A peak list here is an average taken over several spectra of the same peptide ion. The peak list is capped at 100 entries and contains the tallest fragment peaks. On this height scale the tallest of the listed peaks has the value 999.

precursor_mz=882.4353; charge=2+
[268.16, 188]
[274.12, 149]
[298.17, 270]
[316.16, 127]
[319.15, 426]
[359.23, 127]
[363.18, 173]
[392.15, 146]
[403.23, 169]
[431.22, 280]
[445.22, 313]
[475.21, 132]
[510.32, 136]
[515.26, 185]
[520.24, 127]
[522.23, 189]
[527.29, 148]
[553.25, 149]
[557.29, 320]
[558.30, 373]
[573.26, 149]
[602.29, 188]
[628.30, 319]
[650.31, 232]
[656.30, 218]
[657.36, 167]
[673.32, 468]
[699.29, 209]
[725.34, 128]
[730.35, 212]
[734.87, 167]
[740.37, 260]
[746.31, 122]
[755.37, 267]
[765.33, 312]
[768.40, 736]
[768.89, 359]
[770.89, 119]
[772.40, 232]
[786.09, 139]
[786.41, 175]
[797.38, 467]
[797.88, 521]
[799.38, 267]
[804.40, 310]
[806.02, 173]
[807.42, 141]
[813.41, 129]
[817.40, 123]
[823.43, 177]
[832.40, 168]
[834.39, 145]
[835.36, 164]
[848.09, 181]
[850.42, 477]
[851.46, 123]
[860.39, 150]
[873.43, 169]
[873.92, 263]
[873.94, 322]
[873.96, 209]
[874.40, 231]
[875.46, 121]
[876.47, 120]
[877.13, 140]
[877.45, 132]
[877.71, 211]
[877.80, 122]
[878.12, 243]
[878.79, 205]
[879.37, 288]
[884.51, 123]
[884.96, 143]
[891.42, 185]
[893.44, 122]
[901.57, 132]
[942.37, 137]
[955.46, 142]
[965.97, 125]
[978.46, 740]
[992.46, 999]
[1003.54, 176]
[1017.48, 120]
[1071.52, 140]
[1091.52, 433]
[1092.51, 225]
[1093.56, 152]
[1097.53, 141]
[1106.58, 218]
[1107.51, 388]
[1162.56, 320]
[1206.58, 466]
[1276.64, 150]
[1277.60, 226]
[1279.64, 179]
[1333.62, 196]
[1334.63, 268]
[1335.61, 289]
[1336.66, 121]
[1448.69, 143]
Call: GIM[Oxidation]IGNAVINDWTDTK (almost certain)
Modified residues: oxidation on M3
Matched intensity: 34%
Order not fixed by the main ion series: G1-I2, M3-I4, W12-T13, D14-K16
Labelled peaks:
992.46 y8
797.88 y14++ 13C
850.42 p-CH4SO++
673.32 b7
797.38 y14++
1091.52 y9
873.94 p-H2O++ 13C
1162.56 y10
765.33 y6
879.37 y7
431.22 b4
1334.63 y12 13C
755.37 b8-NH3
873.92 p-NH3++
650.31 y5
772.40 b8
1092.51 y9 13C
656.30 b7-NH3
1333.62 y12
602.29 b6
363.18 y3
403.23 a4
873.43 p-H2O++
1276.64 y11
573.26 y10-NH3++
1097.53 b11-NH3

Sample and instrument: The sample analysed here came from Zea mays. Fragmented by CID.